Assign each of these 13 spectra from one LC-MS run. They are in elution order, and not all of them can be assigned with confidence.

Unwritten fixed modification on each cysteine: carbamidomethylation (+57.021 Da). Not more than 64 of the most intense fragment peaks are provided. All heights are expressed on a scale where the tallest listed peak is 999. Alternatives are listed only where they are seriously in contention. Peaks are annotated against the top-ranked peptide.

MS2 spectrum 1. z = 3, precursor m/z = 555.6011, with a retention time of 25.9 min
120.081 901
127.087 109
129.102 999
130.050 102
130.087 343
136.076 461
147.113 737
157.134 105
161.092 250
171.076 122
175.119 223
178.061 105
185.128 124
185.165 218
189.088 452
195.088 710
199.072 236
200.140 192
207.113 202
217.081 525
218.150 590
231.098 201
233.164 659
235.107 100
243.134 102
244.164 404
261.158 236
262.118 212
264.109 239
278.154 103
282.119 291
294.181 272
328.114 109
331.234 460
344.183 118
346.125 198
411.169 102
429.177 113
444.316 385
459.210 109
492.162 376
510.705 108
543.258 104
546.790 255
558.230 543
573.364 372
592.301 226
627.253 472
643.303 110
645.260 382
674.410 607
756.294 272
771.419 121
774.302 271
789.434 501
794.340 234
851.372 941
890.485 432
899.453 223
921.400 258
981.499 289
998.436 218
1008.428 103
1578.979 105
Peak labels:
m/z 147.11: y1+ +K
m/z 218.15: y2+ +A
m/z 331.23: y3+ +I
m/z 444.32: y4+ +I
m/z 573.36: y5+ +E
m/z 674.41: y6+ +T
m/z 789.43: y7+ +D
m/z 890.49: y8+ +T
m/z 195.09: b2+ +GH
m/z 282.12: b3+ +S
m/z 558.23: b5+ +FE
m/z 645.26: b6+ +S
m/z 774.30: b7+ +E
m/z 129.10: y1-H2O+
m/z 130.09: y1-NH3+
m/z 200.14: y2-H2O+
m/z 771.42: y7-H2O+
m/z 264.11: b3-H2O+
m/z 627.25: b6-H2O+
m/z 756.29: b7-H2O+
m/z 429.18: b8-H2O++
m/z 157.13: internal IA-CO
m/z 185.13: internal IA
m/z 189.09: internal ES-CO
m/z 199.07: internal ES-H2O
m/z 207.11: internal SF-CO
m/z 217.08: internal ES
m/z 231.10: internal ET
m/z 235.11: internal SF
m/z 243.13: internal EI
m/z 328.11: internal ESE-H2O
m/z 344.18: internal TEI
m/z 346.13: internal ESE
m/z 459.21: internal DTEI
m/z 120.08: immonium F
Peptide matches:
1. GHSFESETDTEIIAK isolated at M+1, probability 99%
Modified residues: none
Bond coverage: 12 of 14
Taxon: Psylliodes chrysocephalus
Measured neutral mass: 1663.781 Da (M+1 peak)

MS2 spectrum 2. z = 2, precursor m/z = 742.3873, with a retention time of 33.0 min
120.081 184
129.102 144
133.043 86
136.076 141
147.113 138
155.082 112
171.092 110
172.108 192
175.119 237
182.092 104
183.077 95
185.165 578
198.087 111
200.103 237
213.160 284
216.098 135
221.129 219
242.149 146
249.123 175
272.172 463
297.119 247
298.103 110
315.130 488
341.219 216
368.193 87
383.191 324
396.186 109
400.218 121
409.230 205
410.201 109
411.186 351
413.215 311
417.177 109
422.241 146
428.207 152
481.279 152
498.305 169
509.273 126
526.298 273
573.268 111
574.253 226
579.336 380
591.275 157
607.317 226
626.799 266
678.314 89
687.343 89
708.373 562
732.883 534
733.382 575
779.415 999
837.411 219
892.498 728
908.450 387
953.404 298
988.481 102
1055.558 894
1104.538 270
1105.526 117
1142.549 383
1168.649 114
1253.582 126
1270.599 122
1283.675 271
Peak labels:
m/z 175.12: y1+ +R
m/z 272.17: y2+ +P
m/z 409.23: y3+ +H
m/z 579.34: y5+ +GL
m/z 708.37: y6+ +E
m/z 779.42: y7+ +A
m/z 892.50: y8+ +I
m/z 1055.56: y9+ +Y
m/z 1168.65: y10+ +I
m/z 1283.68: y11+ +D
m/z 200.10: b2+ +QA
m/z 315.13: b3+ +D
m/z 591.28: b5+ +IY
m/z 182.09: b2-H2O+
m/z 183.08: b2-NH3+
m/z 297.12: b3-H2O+
m/z 298.10: b3-NH3+
m/z 410.20: b4-H2O+
m/z 411.19: b4-NH3+
m/z 573.27: b5-H2O+
m/z 574.25: b5-NH3+
m/z 172.11: a2+
m/z 732.88: p-H2O++
m/z 733.38: p-NH3++
m/z 136.08: immonium Y
Peptide matches:
1. QADIYIAEGLHPR isolated at M+1, probability 99%
Modified residues: none
Bond coverage: 10 of 12
Taxon: Psylliodes chrysocephalus
Measured neutral mass: 1482.760 Da (M+1 peak)

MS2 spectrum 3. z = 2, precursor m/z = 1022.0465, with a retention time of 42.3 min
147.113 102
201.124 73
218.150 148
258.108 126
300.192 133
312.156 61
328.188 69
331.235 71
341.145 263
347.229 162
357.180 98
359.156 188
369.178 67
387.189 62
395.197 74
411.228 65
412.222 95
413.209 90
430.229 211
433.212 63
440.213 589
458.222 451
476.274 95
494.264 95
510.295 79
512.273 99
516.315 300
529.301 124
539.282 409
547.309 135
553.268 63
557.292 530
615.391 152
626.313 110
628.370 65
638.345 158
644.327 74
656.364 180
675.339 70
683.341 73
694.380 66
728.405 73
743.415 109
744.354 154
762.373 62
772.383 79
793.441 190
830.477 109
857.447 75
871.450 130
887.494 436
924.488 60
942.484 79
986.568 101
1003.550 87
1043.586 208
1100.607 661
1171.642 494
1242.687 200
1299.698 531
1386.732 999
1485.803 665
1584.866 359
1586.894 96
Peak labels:
m/z 147.11: y1+ +K
m/z 218.15: y2+ +A
m/z 331.24: y3+ +I
m/z 516.32: y5+ +GQ
m/z 615.39: y6+ +V
m/z 830.48: y8+ +SQ
m/z 887.49: y9+ +G
m/z 986.57: y10+ +V
m/z 1043.59: y11+ +G
m/z 1100.61: y12+ +G
m/z 1171.64: y13+ +A
m/z 1242.69: y14+ +A
m/z 1299.70: y15+ +G
m/z 1386.73: y16+ +S
m/z 1485.80: y17+ +V
m/z 743.42: y17++
m/z 1584.87: y18+ +V
m/z 258.11: b3+ +AGE
m/z 359.16: b4+ +T
m/z 458.22: b5+ +V
m/z 557.29: b6+ +V
m/z 656.36: b7+ +V
m/z 871.45: b10+ +SGA
m/z 942.48: b11+ +A
m/z 201.12: y2-NH3+
m/z 341.15: b4-H2O+
m/z 440.21: b5-H2O+
m/z 539.28: b6-H2O+
m/z 638.35: b7-H2O+
m/z 924.49: b11-H2O+
m/z 430.23: a5+
m/z 529.30: a6+
m/z 628.37: a7+
m/z 300.19: internal TVV
m/z 387.19: internal GETV
Peptide matches:
1. AGETVVVSGAAGGVGSQVGQIAK isolated at M+1, probability 99%
Modified residues: none
Bond coverage: 18 of 22
Taxon: Psylliodes chrysocephalus
Measured neutral mass: 2042.078 Da (M+1 peak)

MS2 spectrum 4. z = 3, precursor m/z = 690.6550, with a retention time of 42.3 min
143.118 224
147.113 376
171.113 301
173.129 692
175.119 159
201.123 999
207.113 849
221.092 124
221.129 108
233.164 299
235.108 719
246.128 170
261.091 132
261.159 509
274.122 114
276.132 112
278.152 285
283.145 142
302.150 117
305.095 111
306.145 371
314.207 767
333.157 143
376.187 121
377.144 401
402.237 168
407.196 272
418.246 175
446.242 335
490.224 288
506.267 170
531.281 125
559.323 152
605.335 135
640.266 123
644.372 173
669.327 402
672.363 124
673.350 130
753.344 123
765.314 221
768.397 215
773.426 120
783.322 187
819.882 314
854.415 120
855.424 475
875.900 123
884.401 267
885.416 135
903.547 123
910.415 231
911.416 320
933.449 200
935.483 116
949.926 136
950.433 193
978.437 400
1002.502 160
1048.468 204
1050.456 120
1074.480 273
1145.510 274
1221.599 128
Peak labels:
m/z 147.11: y1+ +K
m/z 407.20: y3+ +ME
m/z 506.27: y4+ +V
m/z 669.33: y5+ +Y
m/z 768.40: y6+ +V
m/z 855.42: y7+ +S
m/z 1002.50: y8+ +F
m/z 783.32: b7+
m/z 376.19: y6-NH3++
m/z 765.31: b7-H2O+
m/z 1050.46: b10-H2O+
Peptide matches:
1. EN[+0.9840]SVHNTPSTFSVYVMEK, probability 50%
2. ENSVHN[+0.9840]TPSTFSVYVMEK, probability 35%
3. something unlisted, probability 15%
Taxon: Psylliodes chrysocephalus
Measured neutral mass: 2068.943 Da

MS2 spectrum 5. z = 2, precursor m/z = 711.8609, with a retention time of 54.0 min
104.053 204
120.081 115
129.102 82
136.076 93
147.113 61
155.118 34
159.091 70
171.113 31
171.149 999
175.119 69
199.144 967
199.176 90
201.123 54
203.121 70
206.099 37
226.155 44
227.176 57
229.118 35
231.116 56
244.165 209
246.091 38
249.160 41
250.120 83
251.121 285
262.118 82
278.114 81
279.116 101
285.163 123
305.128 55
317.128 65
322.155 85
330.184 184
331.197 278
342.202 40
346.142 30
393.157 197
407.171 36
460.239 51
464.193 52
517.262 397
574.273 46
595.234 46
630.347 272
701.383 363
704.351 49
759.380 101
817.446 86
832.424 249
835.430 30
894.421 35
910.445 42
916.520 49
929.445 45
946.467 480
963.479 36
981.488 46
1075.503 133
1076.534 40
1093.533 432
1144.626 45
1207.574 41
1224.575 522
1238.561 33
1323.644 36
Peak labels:
m/z 175.12: y1+ +R
m/z 835.43: y7+
m/z 963.48: y8+ +Q
m/z 346.14: b3+ +VDM
m/z 946.47: y8-NH3+
m/z 104.05: immonium M
m/z 136.08: immonium Y
Peptide matches:
1. VDMLQEISYAPR isolated at M+1, probability 25%
2. something unlisted, probability 75%
Measured neutral mass: 1421.707 Da (M+1 peak)

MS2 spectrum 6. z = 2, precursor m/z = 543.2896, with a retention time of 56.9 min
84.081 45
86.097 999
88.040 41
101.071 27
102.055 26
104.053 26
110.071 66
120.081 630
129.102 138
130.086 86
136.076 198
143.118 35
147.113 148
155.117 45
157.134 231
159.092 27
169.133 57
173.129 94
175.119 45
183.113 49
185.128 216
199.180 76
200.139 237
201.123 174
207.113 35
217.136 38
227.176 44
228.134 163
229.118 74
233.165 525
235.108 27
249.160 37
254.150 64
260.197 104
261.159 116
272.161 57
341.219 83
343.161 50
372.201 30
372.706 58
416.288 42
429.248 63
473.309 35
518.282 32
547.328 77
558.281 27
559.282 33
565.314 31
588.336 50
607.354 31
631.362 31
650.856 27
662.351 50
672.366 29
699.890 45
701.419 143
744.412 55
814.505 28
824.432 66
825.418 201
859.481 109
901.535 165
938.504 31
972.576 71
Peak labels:
m/z 147.11: y1+ +K
m/z 260.20: y2+ +L
m/z 416.29: y4+ +GV
m/z 547.33: y5+ +M
m/z 662.35: y6+ +N[+0.9840]
m/z 825.42: y7+ +Y
m/z 938.50: y8+ +L
m/z 261.16: b2+ +FL
m/z 129.10: y1-H2O+
m/z 130.09: y1-NH3+
m/z 233.17: a2+
m/z 84.08: immonium K-NH3
m/z 86.10: immonium L/I
m/z 104.05: immonium M
m/z 120.08: immonium F
m/z 136.08: immonium Y
Peptide matches:
1. FLYN[+0.9840]MGVLK, probability 99%
Modified residues: deamidation on N4
Precursor mass error: +1.8 ppm
Bond coverage: 7 of 8
Taxon: Psylliodes chrysocephalus
Measured neutral mass: 1084.565 Da

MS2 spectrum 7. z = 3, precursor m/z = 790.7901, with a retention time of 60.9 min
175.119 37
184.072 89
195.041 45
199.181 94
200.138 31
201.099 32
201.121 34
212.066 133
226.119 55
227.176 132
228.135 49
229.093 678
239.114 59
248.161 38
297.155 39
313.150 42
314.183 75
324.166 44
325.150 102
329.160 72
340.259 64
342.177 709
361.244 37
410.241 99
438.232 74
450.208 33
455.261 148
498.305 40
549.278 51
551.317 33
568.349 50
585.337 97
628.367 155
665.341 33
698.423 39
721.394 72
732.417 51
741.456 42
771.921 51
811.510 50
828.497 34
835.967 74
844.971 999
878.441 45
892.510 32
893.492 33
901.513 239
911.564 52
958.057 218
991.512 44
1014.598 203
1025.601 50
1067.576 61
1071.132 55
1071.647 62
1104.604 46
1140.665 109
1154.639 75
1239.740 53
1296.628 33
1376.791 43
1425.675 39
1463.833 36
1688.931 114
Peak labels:
m/z 248.16: y2+ +TK
m/z 361.24: y3+ +I
m/z 498.31: y4+ +H
m/z 585.34: y5+ +S
m/z 698.42: y6+ +I
m/z 811.51: y7+ +L
m/z 1140.67: y10+ +TEV
m/z 1239.74: y11+ +V
m/z 1376.79: y12+ +H
m/z 1463.83: y13+ +S
m/z 732.42: y13++
m/z 1688.93: y15+ +PQ
m/z 844.97: y15++
m/z 901.51: y16++ +I
m/z 958.06: y17++ +I
m/z 1014.60: y18++ +I
m/z 1071.13: y19++ +L
m/z 229.09: b2+ +NN
m/z 342.18: b3+ +L
m/z 455.26: b4+ +I
m/z 568.35: b5+ +I
m/z 835.97: y15-H2O++
m/z 892.51: y16-H2O++
m/z 212.07: b2-NH3+
m/z 324.17: b3-H2O+
m/z 325.15: b3-NH3+
m/z 438.23: b4-NH3+
m/z 551.32: b5-NH3+
m/z 721.39: b13-H2O++
m/z 201.10: a2+
m/z 314.18: a3+
m/z 199.18: internal LI-CO
m/z 200.14: internal NL-CO
m/z 226.12: internal PQ
m/z 227.18: internal LI
m/z 228.14: internal NL
m/z 313.15: internal PQS
m/z 340.26: internal LII
m/z 450.21: internal PQSH
m/z 549.28: internal PQSHV
Peptide matches:
1. NNLIIIPQSHVTEVLISHITK isolated at M+1, probability 99%
Modified residues: none
Bond coverage: 15 of 20
Taxon: Psylliodes chrysocephalus
Measured neutral mass: 2369.348 Da (M+1 peak)

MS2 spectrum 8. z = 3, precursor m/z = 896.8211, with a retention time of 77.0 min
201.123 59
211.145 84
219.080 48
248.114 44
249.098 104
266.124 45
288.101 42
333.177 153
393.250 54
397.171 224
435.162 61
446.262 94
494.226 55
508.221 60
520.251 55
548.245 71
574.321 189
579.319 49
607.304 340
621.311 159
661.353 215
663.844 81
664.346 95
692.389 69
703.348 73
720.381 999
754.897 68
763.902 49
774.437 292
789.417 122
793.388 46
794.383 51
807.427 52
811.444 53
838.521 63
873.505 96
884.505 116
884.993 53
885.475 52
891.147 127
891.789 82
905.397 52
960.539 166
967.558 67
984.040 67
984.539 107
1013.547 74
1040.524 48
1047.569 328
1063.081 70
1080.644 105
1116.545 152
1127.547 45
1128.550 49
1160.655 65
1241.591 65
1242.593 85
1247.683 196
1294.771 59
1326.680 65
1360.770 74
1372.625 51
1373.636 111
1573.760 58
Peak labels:
m/z 333.18: y3+ +GEK
m/z 446.26: y4+ +I
m/z 574.32: y6+ +GA
m/z 661.35: y7+ +S
m/z 774.44: y8+ +I
m/z 873.51: y9+ +V
m/z 960.54: y10+ +S
m/z 1047.57: y11+ +S
m/z 1160.66: y12+ +L
m/z 1247.68: y13+ +S
m/z 1360.77: y14+ +I
m/z 984.04: y20++
m/z 508.22: b5+
m/z 621.31: b6+ +I
m/z 720.38: b7+ +V
m/z 1116.55: b11+
m/z 607.30: b12++ +P
m/z 1326.68: b13+ +I
m/z 663.84: b13++
m/z 763.90: b15++ +IS
m/z 1013.55: b20++
m/z 703.35: b7-NH3+
m/z 754.90: b15-H2O++
m/z 811.44: b16-H2O++
m/z 692.39: a7+
m/z 201.12: internal IS
m/z 211.15: internal PI
m/z 397.17: internal PPSD
m/z 494.23: internal PPSDP
m/z 664.35: b13++ M+1
m/z 984.54: y20++ M+1
Peptide matches:
1. NAAHNIVPPSDPIISLSSVISGAIGEK isolated at M+2, probability 99%
Modified residues: none
Bond coverage: 16 of 26
Taxon: Psylliodes chrysocephalus
Measured neutral mass: 2687.441 Da (M+2 peak)

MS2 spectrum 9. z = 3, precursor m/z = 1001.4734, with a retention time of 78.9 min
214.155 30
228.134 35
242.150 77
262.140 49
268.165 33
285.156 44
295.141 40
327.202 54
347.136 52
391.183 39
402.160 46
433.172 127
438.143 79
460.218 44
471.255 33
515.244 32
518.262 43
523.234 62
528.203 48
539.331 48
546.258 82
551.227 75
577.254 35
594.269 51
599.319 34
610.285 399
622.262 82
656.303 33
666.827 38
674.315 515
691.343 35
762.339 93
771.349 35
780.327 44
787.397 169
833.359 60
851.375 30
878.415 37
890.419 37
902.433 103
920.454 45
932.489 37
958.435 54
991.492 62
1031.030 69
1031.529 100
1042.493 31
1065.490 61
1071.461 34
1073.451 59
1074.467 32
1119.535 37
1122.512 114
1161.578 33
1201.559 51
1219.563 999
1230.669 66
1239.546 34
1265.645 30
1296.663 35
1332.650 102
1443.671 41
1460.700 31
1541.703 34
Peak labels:
m/z 262.14: y2+ +DK
m/z 391.18: y3+ +E
m/z 577.25: y4+ +W
m/z 674.32: y5+ +P
m/z 787.40: y6+ +L
m/z 902.43: y7+ +D
m/z 1065.49: y8+ +Y
m/z 1122.51: y9+ +G
m/z 1219.56: y10+ +P
m/z 610.29: y10++
m/z 1332.65: y11+ +I
m/z 666.83: y11++
m/z 1460.70: y12+ +Q
m/z 438.14: b4+
m/z 551.23: b5+ +I
m/z 622.26: b6+ +A
m/z 780.33: b8+ +GT
m/z 851.38: b9+ +A
m/z 1071.46: b11+ +GY
m/z 1541.70: b16+
m/z 656.30: y5-H2O+
m/z 1201.56: y10-H2O+
m/z 1443.67: y12-NH3+
m/z 833.36: b9-H2O+
m/z 1239.55: b13-H2O+
m/z 523.23: a5+
m/z 594.27: a6+
m/z 214.16: internal LQ-CO
m/z 228.13: internal NL
m/z 242.15: internal LQ
m/z 268.17: internal IPG
m/z 285.16: internal GNL
m/z 433.17: internal PGYD
m/z 546.26: internal PGYDL
Peptide matches:
1. GGYCIAGTAGYSVGNLQIPGYDLPWEDK isolated at M+1, probability 99%
Modified residues: only the fixed ones
Bond coverage: 17 of 27
Taxon: Psylliodes chrysocephalus
Measured neutral mass: 3001.398 Da (M+1 peak)

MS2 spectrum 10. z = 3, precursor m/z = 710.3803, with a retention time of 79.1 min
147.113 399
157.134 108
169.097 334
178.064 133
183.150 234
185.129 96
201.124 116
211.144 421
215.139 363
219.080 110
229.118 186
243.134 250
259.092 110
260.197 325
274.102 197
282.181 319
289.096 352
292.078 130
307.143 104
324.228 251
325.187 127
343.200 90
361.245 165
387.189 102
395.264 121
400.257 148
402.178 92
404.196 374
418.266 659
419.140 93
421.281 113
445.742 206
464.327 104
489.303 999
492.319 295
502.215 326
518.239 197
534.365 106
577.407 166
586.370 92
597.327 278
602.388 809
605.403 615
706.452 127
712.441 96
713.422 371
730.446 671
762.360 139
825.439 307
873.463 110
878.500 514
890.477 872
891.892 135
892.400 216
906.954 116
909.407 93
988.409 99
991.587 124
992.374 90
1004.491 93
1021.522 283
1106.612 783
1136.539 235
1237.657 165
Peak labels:
m/z 147.11: y1+ +K
m/z 260.20: y2+ +I
m/z 361.25: y3+ +T
m/z 418.27: y4+ +G
m/z 489.30: y5+ +A
m/z 602.39: y6+ +L
m/z 730.45: y7+ +Q
m/z 890.48: y8+ +C
m/z 445.74: y8++
m/z 1021.52: y9+ +M
m/z 1136.54: y10+ +D
m/z 169.10: b2+ +AP
m/z 282.18: b3+ +L
m/z 492.32: b5+ +PL
m/z 605.40: b6+ +I
m/z 706.45: b7+ +T
m/z 878.50: b9+ +GD
m/z 991.59: b10+ +L
m/z 1106.61: b11+ +D
m/z 1237.66: b12+ +M
m/z 400.26: y4-H2O+
m/z 201.12: y4-NH3++
m/z 712.44: y7-H2O+
m/z 713.42: y7-NH3+
m/z 1004.49: y9-NH3+
m/z 464.33: a5+
m/z 577.41: a6+
m/z 157.13: internal LA-CO
m/z 183.15: internal PL-CO
m/z 185.13: internal LA
m/z 211.14: internal PL
m/z 215.14: internal IT
m/z 229.12: internal DL
m/z 274.10: internal TGD
m/z 289.10: internal CQ
m/z 292.08: internal MC
m/z 324.23: internal LPL
m/z 343.20: internal LAGT
m/z 387.19: internal ITGD
m/z 402.18: internal CQL
m/z 421.28: internal PLPL
m/z 534.37: internal PLPLI
m/z 597.33: internal PLITGD
Peptide matches:
1. APLPLITGDLDMCQLAGTIK isolated at M+2, probability 99%
Modified residues: only the fixed ones
Bond coverage: 16 of 19
Taxon: Psylliodes chrysocephalus
Measured neutral mass: 2128.119 Da (M+2 peak)

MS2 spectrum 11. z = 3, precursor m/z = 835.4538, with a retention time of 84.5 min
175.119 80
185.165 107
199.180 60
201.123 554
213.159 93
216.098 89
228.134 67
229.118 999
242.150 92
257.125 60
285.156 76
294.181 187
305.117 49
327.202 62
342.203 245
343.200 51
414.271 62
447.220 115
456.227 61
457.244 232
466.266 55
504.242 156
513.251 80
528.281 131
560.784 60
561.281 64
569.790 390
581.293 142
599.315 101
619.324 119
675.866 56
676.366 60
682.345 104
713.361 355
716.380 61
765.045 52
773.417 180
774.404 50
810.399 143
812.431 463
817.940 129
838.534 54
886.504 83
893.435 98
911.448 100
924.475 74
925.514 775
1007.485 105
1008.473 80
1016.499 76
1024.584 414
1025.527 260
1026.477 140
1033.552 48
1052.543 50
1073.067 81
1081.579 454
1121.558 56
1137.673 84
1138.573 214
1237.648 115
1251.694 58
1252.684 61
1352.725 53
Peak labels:
m/z 294.18: y2+ +FK
m/z 457.24: y3+ +Y
m/z 528.28: y4+ +A
m/z 599.32: y5+ +A
m/z 713.36: y6+ +N
m/z 812.43: y7+ +V
m/z 925.51: y8+ +L
m/z 1024.58: y9+ +V
m/z 1137.67: y10+ +L
m/z 1081.58: y20++
m/z 229.12: b2+ +DL
m/z 342.20: b3+ +L
m/z 1073.07: y20-NH3++
m/z 676.37: b7-H2O+
m/z 201.12: a2+
m/z 185.17: internal LV-CO
m/z 213.16: internal LV
m/z 216.10: internal TN
m/z 228.13: internal NL
m/z 257.13: internal NAA
m/z 285.16: internal VNA
m/z 327.20: internal NLV
m/z 466.27: internal PPGTI
m/z 581.29: internal PPGTID
Peptide matches:
1. DLLPPGTIDTQTNLVLVNAAYFK isolated at M+1, probability 99%
Modified residues: none
Bond coverage: 11 of 22
Taxon: Psylliodes chrysocephalus
Measured neutral mass: 2503.340 Da (M+1 peak)

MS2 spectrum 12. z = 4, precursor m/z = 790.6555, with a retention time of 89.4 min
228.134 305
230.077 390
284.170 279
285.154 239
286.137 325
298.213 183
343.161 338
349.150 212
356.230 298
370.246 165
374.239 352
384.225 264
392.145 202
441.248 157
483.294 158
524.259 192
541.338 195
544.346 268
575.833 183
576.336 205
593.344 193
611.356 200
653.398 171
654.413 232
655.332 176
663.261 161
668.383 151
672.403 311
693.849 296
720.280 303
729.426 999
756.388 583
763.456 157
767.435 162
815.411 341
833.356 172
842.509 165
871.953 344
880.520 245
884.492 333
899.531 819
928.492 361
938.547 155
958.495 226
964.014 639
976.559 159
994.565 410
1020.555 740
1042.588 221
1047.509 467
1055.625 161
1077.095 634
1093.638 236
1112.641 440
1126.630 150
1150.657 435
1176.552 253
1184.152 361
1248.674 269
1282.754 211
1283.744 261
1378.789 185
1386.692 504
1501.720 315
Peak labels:
m/z 284.17: y2+ +HK
m/z 756.39: y6+
m/z 1047.51: y8+ +YQ
m/z 524.26: y8++
m/z 1176.55: y9+ +E
m/z 1386.69: y11+ +PL
m/z 693.85: y11++
m/z 1501.72: y12+ +D
m/z 815.41: y13++ +K
m/z 871.95: y14++ +L
m/z 928.49: y15++ +L
m/z 964.01: y16++ +A
m/z 1020.56: y17++ +L
m/z 1077.10: y18++ +I
m/z 1126.63: y19++ +V
m/z 1184.15: y20++ +D
m/z 1248.67: y21++ +E
m/z 286.14: b3+ +GDL
m/z 343.16: b4+ +G
m/z 228.13: internal LGG
m/z 230.08: internal GGD
m/z 298.21: internal ILA
m/z 392.15: internal DFE
Peptide matches:
1. GDLGGDFEDVILALLKDPLEYQTEELHK isolated at M+2, probability 99%
Modified residues: none
Bond coverage: 17 of 27
Taxon: Psylliodes chrysocephalus
Measured neutral mass: 3158.593 Da (M+2 peak)

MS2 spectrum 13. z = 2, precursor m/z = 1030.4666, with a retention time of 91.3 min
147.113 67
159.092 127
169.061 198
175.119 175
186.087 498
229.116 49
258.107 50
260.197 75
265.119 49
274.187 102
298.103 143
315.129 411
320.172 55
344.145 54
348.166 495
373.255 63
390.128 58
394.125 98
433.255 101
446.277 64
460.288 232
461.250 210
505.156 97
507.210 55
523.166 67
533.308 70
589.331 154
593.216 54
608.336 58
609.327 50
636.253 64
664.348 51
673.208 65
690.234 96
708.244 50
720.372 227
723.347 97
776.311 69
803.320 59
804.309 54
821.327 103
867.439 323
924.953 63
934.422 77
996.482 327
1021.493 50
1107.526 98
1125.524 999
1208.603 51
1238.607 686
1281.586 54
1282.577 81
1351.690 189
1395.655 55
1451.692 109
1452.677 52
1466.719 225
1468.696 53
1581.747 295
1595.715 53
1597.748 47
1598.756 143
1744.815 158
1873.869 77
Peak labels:
m/z 175.12: y1+ +R
m/z 274.19: y2+ +V
m/z 373.26: y3+ +V
m/z 460.29: y4+ +S
m/z 589.33: y5+ +E
m/z 720.37: y6+ +M
m/z 867.44: y7+ +F
m/z 996.48: y8+ +E
m/z 1125.52: y9+ +E
m/z 1238.61: y10+ +I
m/z 1351.69: y11+ +L
m/z 1466.72: y12+ +D
m/z 1581.75: y13+ +D
m/z 1744.82: y14+ +Y
m/z 186.09: b2+ +GQ
m/z 315.13: b3+ +E
m/z 593.22: b5+ +YD
m/z 708.24: b6+ +D
m/z 821.33: b7+ +L
m/z 934.42: b8+ +I
m/z 169.06: b2-NH3+
m/z 298.10: b3-NH3+
m/z 690.23: b6-H2O+
m/z 803.32: b7-H2O+
m/z 804.31: b7-NH3+
m/z 229.12: internal DL
m/z 258.11: internal QE
m/z 344.15: internal DDL
m/z 394.13: internal YDD
m/z 507.21: internal YDDL
m/z 523.17: internal EYDD
Peptide matches:
1. GQEYDDLIEEFMESVVR isolated at M+1, probability 99%
Modified residues: none
Bond coverage: 15 of 16
Taxon: Psylliodes chrysocephalus
Measured neutral mass: 2058.919 Da (M+1 peak)

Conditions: Species sampled: Psylliodes chrysocephalus. Conditions of this sample: material: whole body, adult females (pool of 4). Protein digestion was performed with trypsin. How were the spectra acquired? On Q Exactive, using HCD.